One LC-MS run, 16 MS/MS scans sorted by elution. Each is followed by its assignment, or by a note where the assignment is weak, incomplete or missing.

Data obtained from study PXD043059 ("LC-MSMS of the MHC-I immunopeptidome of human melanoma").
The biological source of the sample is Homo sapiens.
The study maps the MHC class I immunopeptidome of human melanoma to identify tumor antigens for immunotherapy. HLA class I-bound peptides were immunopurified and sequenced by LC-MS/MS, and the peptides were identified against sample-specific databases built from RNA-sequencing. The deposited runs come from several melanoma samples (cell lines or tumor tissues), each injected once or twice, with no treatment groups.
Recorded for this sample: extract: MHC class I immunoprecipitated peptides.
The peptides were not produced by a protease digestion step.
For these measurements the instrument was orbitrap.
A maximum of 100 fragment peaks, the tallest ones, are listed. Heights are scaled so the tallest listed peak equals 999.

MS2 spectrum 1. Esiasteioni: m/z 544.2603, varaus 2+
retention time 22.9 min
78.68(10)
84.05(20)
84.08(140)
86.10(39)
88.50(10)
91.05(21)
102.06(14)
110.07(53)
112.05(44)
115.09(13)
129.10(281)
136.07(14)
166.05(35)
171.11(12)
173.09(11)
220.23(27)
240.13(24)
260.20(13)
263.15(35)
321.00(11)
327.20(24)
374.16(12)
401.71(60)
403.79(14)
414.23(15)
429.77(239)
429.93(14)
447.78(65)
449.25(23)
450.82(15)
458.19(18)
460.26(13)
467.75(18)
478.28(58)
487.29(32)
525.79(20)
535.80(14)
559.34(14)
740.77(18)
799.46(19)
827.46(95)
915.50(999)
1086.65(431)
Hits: no peptide assigned

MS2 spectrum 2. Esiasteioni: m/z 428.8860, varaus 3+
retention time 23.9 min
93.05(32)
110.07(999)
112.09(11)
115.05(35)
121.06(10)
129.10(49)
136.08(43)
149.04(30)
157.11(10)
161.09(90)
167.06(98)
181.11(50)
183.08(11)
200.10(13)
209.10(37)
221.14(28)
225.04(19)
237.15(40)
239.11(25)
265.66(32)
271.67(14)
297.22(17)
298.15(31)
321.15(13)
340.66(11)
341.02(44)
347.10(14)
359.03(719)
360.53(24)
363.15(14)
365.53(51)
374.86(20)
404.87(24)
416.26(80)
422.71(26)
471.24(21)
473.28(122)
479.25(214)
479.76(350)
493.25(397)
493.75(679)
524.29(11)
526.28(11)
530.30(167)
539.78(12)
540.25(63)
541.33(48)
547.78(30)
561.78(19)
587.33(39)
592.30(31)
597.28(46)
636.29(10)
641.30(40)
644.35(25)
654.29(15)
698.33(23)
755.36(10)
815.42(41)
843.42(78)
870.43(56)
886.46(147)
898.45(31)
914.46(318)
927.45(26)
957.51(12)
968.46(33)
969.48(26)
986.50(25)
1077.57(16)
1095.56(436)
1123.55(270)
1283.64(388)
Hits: none found

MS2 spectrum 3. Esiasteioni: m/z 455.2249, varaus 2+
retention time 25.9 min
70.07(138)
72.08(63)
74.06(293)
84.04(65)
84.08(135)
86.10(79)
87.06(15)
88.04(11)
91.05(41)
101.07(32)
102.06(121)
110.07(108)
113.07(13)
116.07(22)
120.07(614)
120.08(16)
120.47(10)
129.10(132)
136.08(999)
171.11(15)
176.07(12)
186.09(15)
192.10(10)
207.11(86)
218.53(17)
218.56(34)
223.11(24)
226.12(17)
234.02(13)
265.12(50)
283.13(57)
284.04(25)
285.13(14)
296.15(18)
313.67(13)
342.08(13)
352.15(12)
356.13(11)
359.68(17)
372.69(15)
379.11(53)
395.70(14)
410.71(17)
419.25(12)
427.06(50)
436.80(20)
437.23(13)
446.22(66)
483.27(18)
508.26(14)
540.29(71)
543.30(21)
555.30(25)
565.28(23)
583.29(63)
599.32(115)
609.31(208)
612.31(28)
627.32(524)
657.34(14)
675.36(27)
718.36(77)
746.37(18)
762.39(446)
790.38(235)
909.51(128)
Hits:
1. TPRGAGSYT - 80%
Peak labels:
| m/z | ion |
|---|---|
| 70.07 | P immonium |
| 74.06 | a1 |
| 102.06 | y1-H2O |
| 120.07 | y1 |
| 136.08 | Y immonium |
| 171.11 | a2 |
| 186.09 | internal-GAG |
| 265.12 | y2-H2O |
| 283.13 | y2 |
| 352.15 | y3-H2O |
| 395.70 | b8^2+ |
| 446.22 | prec-H2O^2+ |
| 483.27 | b5 |
| 540.29 | b6 |
| 599.32 | a7 |
| 609.31 | b7-H2O |
| 627.32 | b7 |
| 762.39 | a8 |
| 790.38 | b8 |

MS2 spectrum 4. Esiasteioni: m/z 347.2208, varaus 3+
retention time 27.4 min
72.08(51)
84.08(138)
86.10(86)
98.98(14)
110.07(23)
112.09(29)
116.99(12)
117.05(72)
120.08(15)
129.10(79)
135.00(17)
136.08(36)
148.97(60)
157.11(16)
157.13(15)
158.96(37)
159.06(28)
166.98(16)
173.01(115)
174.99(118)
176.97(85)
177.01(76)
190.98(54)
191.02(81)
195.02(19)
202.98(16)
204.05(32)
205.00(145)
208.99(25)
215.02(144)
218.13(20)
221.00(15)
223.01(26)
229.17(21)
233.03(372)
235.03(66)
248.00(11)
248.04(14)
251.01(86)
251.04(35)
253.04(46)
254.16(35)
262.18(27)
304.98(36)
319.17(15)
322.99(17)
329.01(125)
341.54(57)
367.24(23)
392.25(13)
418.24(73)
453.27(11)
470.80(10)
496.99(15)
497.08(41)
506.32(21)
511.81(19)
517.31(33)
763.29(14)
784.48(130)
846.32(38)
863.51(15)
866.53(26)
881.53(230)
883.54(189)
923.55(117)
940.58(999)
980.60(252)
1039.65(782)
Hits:
1. RPLRVGSRV - 90%
Modifications: none
Molecular formula: C44H82N18O11
Monoisotopic mass: 1038.6410 Da
Intensity explained: 25%
Peak labels:
| m/z | ion |
|---|---|
| 72.08 | V immonium |
| 86.10 | L/I immonium |
| 112.09 | R-NH3 immonium |
| 254.16 | b2 |
| 262.18 | b4^2+ |
| 341.54 | prec-NH3^3+ |
| 367.24 | b3 |
| 418.24 | y4 |
| 453.27 | b8-NH3^2+ |
| 506.32 | b4-NH3 |
| 517.31 | y5 |
| 866.53 | y8-NH3 |
| 883.54 | y8 |
| 1039.65 | prec |

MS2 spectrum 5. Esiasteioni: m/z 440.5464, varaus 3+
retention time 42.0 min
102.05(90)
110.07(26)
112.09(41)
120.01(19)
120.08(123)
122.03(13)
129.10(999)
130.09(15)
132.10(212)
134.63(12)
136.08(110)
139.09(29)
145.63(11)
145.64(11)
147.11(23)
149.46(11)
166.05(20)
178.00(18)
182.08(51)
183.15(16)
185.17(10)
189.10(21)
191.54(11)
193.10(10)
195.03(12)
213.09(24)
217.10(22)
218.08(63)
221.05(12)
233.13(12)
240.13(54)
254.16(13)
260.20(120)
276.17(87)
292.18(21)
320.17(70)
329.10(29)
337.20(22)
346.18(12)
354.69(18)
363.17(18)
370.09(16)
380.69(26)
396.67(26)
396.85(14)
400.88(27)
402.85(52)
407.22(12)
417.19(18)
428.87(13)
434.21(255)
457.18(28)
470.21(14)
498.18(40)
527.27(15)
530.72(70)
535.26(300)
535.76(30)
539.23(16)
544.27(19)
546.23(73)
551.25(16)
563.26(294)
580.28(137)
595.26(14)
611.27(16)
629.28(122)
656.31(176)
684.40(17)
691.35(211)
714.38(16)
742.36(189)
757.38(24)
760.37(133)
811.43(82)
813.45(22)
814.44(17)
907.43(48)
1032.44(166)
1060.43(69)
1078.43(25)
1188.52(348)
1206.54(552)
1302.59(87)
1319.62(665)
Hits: not identified

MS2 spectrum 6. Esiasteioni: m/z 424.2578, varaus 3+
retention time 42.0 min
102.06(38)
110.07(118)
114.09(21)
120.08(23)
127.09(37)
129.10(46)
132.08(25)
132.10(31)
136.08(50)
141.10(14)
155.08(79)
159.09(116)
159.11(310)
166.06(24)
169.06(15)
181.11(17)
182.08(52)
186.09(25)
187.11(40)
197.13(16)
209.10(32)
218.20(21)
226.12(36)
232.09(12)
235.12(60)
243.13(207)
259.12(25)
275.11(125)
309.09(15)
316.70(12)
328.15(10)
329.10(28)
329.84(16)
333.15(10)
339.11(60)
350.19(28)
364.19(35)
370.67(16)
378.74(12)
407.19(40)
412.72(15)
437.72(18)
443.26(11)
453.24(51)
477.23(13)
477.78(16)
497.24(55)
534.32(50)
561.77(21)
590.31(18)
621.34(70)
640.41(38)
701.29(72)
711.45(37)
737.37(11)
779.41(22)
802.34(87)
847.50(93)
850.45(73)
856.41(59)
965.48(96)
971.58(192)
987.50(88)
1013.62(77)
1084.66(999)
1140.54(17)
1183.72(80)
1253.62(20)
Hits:
1. SVAKERARLQL - 95%
Modifications: none
Molecular formula: C54H99N19O16
Monoisotopic mass: 1269.7517 Da
Intensity explained: 44%
Peak labels:
| m/z | ion |
|---|---|
| 102.06 | E immonium |
| 114.09 | y1-H2O |
| 132.10 | y1 |
| 159.11 | a2 |
| 187.11 | b2 |
| 243.13 | y2-NH3 |
| 378.74 | y6^2+ |
| 443.26 | y7^2+ |
| 534.32 | y9-NH3^2+ |
| 1013.62 | y8 |
| 1084.66 | y9 |
| 1183.72 | y10 |

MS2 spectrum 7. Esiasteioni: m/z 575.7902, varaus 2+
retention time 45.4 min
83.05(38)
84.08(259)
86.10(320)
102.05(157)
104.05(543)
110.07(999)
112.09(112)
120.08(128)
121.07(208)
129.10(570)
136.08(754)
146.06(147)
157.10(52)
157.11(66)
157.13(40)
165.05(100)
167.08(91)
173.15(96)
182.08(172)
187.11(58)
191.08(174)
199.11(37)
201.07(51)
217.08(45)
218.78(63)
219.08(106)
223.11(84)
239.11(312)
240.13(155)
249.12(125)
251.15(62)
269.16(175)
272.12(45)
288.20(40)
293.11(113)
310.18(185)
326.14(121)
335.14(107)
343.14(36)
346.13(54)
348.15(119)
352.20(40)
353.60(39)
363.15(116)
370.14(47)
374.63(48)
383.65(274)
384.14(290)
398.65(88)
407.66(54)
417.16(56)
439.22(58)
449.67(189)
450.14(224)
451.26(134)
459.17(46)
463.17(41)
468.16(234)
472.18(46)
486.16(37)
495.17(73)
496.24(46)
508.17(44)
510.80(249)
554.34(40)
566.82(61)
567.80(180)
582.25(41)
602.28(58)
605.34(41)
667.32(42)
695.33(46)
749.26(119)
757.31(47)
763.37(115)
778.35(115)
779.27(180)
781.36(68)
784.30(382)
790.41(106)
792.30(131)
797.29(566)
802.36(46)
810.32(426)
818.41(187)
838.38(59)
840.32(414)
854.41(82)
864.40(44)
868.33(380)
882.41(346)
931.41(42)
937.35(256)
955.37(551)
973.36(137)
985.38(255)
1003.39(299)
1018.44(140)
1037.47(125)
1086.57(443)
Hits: unassigned

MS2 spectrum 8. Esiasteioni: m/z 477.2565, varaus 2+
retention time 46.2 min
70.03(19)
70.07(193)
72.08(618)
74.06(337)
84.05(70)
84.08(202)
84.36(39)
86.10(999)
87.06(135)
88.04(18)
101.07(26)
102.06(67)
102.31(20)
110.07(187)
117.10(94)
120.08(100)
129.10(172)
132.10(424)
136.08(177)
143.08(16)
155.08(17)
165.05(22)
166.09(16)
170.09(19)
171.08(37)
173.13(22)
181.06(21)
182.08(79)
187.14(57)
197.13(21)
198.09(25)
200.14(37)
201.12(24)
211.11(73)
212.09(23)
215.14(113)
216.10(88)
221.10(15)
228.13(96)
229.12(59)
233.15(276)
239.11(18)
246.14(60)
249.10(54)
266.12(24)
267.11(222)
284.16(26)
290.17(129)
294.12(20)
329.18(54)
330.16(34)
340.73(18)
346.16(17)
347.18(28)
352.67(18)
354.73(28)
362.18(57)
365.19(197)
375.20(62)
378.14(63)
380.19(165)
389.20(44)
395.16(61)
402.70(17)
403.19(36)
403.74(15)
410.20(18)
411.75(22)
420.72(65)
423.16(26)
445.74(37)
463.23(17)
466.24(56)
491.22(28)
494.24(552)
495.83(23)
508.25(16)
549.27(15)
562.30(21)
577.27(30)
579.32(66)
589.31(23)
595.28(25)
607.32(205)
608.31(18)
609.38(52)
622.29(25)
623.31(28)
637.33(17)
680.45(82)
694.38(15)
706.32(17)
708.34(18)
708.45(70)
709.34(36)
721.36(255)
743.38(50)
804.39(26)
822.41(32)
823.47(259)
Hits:
1. VQHEINTL - 90%
Modifications: none
Molecular formula: C41H68N12O14
Monoisotopic mass: 952.4978 Da
Intensity explained: 65%
Peak labels:
| m/z | ion |
|---|---|
| 72.08 | V immonium |
| 74.06 | T immonium |
| 84.05 | E-H2O immonium |
| 86.10 | L/I immonium |
| 87.06 | N immonium |
| 101.07 | Q immonium |
| 102.06 | E immonium |
| 110.07 | H immonium |
| 132.10 | y1 |
| 198.09 | internal-NT-H2O |
| 200.14 | a2 |
| 211.11 | b2-NH3 |
| 215.14 | y2-H2O |
| 216.10 | internal-NT |
| 228.13 | b2 |
| 233.15 | y2 |
| 239.11 | internal-HE-CO |
| 249.10 | internal-HE-H2O |
| 266.12 | internal-QH |
| 267.11 | internal-HE |
| 329.18 | y3-H2O |
| 330.16 | y3-NH3 |
| 347.18 | b3-H2O |
| 352.67 | b6-NH3^2+ |
| 362.18 | internal-HEI-H2O |
| 365.19 | b3 |
| 380.19 | internal-HEI |
| 395.16 | internal-QHE |
| 402.70 | b7-H2O^2+ |
| 403.19 | b7-NH3^2+ |
| 466.24 | a4 |
| 494.24 | b4 |
| 508.25 | internal-QHEI |
| 579.32 | a5 |
| 607.32 | b5 |
| 721.36 | b6 |
| 822.41 | b7 |

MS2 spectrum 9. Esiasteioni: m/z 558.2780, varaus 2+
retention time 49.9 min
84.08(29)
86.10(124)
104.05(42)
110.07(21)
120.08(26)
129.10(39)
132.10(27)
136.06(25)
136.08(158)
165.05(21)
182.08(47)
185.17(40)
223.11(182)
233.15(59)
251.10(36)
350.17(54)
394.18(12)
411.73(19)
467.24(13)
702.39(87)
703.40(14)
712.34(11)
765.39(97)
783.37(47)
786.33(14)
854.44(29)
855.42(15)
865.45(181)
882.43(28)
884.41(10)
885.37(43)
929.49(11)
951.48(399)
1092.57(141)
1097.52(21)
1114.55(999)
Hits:
1. SYYGNRAATL - 70%
Peak labels:
| m/z | ion |
|---|---|
| 86.10 | L/I immonium |
| 132.10 | y1 |
| 136.08 | Y immonium |
| 223.11 | a2 |
| 233.15 | y2 |
| 251.10 | b2 |
| 702.39 | y7 |
| 865.45 | y8 |

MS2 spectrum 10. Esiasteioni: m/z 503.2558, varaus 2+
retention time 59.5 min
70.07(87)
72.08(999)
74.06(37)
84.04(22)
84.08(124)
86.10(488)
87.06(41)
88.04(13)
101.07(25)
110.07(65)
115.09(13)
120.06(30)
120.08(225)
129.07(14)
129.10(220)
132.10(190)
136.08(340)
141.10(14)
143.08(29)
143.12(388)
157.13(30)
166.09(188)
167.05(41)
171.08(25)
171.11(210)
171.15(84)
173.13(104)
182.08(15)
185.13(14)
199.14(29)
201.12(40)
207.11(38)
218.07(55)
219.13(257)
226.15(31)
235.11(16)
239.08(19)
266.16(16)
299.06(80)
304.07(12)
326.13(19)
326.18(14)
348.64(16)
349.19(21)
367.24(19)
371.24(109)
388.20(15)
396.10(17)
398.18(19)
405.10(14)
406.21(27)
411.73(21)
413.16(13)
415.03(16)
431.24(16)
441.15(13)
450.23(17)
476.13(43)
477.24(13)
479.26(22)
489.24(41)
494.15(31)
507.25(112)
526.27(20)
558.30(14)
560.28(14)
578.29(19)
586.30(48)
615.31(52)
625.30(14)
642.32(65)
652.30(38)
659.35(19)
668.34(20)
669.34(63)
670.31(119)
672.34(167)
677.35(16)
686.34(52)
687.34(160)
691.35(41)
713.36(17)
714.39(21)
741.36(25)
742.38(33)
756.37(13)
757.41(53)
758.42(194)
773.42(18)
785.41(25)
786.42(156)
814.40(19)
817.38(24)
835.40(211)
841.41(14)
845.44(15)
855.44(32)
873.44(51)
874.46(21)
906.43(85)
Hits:
1. VAYGKGTYF - 95%
Modifications: none
Molecular formula: C49H68N10O13
Monoisotopic mass: 1004.4967 Da
Intensity explained: 44%
Peak labels:
| m/z | ion |
|---|---|
| 72.08 | V immonium |
| 74.06 | T immonium |
| 84.08 | K-NH3 immonium |
| 120.08 | F immonium |
| 136.08 | Y immonium |
| 143.12 | a2 |
| 166.09 | y1 |
| 171.11 | b2 |
| 207.11 | internal-AY-CO |
| 235.11 | internal-AY |
| 349.19 | internal-YGK |
| 406.21 | internal-YGKG |
| 450.23 | internal-KGTY |
| 558.30 | b6-H2O |
| 615.31 | y5 |
| 659.35 | b7-H2O |
| 672.34 | y6 |
| 677.35 | b7 |
| 817.38 | y7-H2O |
| 835.40 | y7 |
| 906.43 | y8 |

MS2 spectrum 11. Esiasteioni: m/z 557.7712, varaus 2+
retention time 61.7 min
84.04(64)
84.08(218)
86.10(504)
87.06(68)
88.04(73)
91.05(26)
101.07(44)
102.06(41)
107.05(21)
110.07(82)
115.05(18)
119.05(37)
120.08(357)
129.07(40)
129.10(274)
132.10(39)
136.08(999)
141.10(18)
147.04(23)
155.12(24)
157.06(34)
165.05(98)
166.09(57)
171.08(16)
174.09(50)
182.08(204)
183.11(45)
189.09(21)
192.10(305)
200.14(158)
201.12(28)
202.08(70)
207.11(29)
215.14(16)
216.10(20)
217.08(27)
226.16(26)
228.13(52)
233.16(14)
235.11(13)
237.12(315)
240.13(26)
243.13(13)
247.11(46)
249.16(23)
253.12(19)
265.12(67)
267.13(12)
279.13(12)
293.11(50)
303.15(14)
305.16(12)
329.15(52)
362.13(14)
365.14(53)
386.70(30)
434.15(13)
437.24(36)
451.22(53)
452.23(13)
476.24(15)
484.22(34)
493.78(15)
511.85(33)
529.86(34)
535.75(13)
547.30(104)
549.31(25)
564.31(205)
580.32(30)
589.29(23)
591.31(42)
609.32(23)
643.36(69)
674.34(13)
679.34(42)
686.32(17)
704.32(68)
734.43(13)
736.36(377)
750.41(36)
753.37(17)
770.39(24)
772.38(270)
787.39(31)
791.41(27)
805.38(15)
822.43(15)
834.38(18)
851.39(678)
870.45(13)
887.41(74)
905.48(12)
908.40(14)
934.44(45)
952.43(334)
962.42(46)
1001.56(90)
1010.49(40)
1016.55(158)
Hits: not identified

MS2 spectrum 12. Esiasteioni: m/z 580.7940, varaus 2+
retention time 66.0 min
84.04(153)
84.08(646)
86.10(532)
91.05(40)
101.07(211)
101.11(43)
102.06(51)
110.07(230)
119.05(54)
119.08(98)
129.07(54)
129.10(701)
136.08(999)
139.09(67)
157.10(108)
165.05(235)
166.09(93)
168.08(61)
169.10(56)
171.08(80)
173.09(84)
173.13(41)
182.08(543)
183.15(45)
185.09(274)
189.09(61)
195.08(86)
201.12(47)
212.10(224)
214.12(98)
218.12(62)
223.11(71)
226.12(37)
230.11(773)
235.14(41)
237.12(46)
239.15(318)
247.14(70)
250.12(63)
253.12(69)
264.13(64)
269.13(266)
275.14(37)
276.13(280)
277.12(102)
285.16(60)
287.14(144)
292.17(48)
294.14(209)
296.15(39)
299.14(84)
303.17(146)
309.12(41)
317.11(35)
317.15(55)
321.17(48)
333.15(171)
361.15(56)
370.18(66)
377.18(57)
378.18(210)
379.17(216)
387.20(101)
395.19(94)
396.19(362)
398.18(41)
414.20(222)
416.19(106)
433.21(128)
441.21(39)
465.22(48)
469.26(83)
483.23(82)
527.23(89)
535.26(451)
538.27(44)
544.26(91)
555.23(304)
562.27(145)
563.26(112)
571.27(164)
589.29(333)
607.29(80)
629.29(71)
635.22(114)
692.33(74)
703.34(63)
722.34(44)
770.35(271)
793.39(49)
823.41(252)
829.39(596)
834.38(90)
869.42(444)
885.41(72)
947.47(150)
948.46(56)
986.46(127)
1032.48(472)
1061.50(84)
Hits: no confident match

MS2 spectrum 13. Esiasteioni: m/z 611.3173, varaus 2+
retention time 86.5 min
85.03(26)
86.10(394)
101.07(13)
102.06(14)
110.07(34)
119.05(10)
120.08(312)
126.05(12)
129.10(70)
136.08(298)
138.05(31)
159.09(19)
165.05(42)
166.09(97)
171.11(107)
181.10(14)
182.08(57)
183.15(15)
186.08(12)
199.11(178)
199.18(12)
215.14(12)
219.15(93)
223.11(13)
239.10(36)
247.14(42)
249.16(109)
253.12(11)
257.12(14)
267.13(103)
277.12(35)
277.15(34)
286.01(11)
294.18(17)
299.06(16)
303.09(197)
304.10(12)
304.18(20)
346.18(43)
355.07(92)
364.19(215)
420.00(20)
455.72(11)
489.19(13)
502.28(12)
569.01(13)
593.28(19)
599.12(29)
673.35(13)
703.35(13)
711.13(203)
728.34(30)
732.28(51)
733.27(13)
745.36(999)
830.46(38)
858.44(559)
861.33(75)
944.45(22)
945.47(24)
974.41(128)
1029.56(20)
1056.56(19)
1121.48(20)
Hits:
1. RFPTQDLPTF - 95%
Modifications: none
Molecular formula: C57H84N14O16
Monoisotopic mass: 1220.6190 Da
Intensity explained: 60%
Peak labels:
| m/z | ion |
|---|---|
| 86.10 | L/I immonium |
| 101.07 | Q immonium |
| 120.08 | F immonium |
| 166.09 | y1 |
| 171.11 | internal-PT-CO |
| 181.10 | internal-PT-H2O |
| 199.11 | internal-PT |
| 267.13 | y2 |
| 304.18 | b2 |
| 346.18 | y3-H2O |
| 364.19 | y3 |
| 502.28 | b4 |
| 728.34 | b6-NH3 |
| 745.36 | b6 |
| 858.44 | b7 |
| 1056.56 | b9 |

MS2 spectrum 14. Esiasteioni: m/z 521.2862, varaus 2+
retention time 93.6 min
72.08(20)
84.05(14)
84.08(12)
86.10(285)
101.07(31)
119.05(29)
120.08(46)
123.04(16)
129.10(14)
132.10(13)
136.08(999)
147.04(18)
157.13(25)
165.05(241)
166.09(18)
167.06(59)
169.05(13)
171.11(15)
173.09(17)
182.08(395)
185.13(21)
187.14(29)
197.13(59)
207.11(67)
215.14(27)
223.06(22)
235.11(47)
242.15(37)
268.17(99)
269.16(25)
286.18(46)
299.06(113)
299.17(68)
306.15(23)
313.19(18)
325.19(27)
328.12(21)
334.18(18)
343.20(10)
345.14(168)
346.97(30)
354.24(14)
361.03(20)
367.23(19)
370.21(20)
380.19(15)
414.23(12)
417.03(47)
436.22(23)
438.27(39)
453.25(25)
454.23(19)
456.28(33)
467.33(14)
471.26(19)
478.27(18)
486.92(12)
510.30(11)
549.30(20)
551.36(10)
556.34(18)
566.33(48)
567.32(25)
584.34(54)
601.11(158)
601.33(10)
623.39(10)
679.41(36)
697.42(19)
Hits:
1. TLAVAAGLYY - 80%
2. LTALQGLYY - 15%
More than one peptide fits the precursor and some of the fragments.
Peak labels (first sequence):
| m/z | ion |
|---|---|
| 72.08 | V immonium |
| 86.10 | L/I immonium |
| 136.08 | Y immonium |
| 157.13 | internal-LA-CO |
| 171.11 | internal-AV |
| 182.08 | y1 |
| 185.13 | internal-LA |
| 187.14 | a2 |
| 197.13 | b2-H2O |
| 215.14 | b2 |
| 242.15 | internal-AVA |
| 268.17 | b3-H2O |
| 286.18 | b3 |
| 299.17 | internal-VAAG |
| 313.19 | internal-AVAA |
| 334.18 | internal-GLY |
| 345.14 | y2 |
| 367.23 | b4-H2O |
| 438.27 | b5-H2O |
| 456.28 | b5 |
| 556.34 | a7 |
| 566.33 | b7-H2O |
| 584.34 | b7 |
| 679.41 | b8-H2O |
| 697.42 | b8 |

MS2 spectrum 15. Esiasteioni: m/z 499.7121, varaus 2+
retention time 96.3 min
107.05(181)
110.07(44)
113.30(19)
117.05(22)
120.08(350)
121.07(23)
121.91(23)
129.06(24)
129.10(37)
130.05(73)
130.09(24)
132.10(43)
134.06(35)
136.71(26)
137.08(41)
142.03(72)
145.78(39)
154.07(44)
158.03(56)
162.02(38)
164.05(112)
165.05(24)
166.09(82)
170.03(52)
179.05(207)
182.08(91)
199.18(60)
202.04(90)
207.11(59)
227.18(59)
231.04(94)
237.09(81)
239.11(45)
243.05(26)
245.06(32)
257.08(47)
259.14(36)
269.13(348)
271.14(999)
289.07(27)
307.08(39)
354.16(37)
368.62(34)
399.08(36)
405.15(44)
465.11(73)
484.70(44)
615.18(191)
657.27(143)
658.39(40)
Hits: unknown

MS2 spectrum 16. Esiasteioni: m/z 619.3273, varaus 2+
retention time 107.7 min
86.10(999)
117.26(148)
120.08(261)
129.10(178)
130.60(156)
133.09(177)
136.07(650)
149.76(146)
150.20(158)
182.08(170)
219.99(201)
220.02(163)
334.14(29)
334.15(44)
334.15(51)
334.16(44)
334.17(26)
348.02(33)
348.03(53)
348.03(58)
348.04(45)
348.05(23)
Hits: no confident match